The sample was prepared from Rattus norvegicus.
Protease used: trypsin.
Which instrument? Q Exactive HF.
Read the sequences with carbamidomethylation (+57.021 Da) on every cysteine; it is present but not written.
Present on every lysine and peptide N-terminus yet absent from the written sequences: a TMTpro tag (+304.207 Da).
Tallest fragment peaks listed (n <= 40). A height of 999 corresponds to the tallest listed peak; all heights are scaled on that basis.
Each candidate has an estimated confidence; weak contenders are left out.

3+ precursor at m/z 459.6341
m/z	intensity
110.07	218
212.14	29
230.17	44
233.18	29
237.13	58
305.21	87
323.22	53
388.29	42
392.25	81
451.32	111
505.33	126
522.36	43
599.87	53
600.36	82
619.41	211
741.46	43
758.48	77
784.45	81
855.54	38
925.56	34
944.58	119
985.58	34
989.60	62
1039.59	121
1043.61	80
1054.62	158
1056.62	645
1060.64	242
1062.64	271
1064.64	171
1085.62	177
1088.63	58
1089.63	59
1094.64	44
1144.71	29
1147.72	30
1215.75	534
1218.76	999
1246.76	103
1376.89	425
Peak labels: 451.32 y1 +K | 522.36 y2 +A | 619.41 y3 +P | 392.25 b1 +S | 505.33 b2 +L | 758.48 b4 +PR | 855.54 b5 +P | 741.46 b4-NH3 | 1376.89 precursor | 305.21 tag ion
Potential peptides:
1) SLPRPAK [high, 90%]
Monoisotopic mass: 1375.8797 Da; Matched intensity: 21%; Bond coverage: 5 of 6; Precursor neutral mass: 1375.880 Da; Order not fixed by the main ion series: P3-R4